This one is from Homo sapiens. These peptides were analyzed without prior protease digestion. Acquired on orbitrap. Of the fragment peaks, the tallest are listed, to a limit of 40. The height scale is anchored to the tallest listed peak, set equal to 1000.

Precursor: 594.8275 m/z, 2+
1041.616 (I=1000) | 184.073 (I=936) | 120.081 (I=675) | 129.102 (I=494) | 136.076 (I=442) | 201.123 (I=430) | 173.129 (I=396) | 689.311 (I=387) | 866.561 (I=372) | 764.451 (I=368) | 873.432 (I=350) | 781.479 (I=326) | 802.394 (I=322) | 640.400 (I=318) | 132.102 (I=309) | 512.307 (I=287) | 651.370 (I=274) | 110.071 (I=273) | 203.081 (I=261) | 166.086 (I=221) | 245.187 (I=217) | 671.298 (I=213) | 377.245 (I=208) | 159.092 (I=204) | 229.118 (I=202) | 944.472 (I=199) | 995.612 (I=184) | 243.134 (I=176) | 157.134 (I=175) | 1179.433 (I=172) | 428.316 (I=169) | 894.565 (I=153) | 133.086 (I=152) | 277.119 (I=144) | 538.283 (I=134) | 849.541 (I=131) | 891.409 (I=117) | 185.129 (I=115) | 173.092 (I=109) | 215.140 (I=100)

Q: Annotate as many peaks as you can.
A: 689.311 b(6), 873.432 b(8), 802.394 b(7), 132.102 y(1), 245.187 y(2), 671.298 b(6)-H2O, 944.472 b(9)

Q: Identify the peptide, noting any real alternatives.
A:
1. KESDQTLAALL, 0.99

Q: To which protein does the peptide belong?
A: Protein SON (SON, P18583), residues 1686 to 1696.

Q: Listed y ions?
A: y1 and y2.

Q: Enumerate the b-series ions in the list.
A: b6, b7, b8 and b9.